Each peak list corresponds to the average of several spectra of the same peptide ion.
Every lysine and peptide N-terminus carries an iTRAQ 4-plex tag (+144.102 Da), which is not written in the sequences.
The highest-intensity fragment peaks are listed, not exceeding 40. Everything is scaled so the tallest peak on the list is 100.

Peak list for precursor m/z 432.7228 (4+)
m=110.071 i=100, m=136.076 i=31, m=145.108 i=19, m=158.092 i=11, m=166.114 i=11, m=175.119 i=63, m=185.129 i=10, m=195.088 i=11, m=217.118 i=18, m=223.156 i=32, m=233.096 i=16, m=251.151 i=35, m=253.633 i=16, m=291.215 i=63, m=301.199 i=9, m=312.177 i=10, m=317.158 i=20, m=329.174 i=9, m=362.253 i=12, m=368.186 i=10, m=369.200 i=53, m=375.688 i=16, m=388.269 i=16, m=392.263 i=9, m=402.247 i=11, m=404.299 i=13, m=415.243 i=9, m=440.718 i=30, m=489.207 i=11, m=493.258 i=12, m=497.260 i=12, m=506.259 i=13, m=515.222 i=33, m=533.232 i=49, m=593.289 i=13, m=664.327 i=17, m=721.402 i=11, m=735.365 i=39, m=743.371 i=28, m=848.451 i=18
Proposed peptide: GDDTPLHLAASHGHR (99%)
Formula: C70[13C]3H114N25[15N]O23 | Share of listed intensity explained: 72% | Cleavages seen: 11 of 14
Interpreted peaks:
- immonium H, 110.071
- cleaved tag, 145.108
- y1-NH3, 158.092
- y1, 175.119
- internal LA, 185.129
- internal HG, 195.088
- internal LH-CO, 223.156
- internal LH, 251.151
- y4^2, 253.633
- y2, 312.177
- b2, 317.158
- y9^3, 329.174
- y7^2, 368.186
- y3, 369.200
- b7^2, 440.718
- y9^2, 493.258
- b8^2, 497.260
- y4, 506.259
- b4-H2O, 515.222
- b4, 533.232
- y5, 593.289
- y6, 664.327
- y7, 735.365
- b6, 743.371
- y8, 848.451

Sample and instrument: This one is from Plasmodium falciparum. The method of fragmentation was HCD.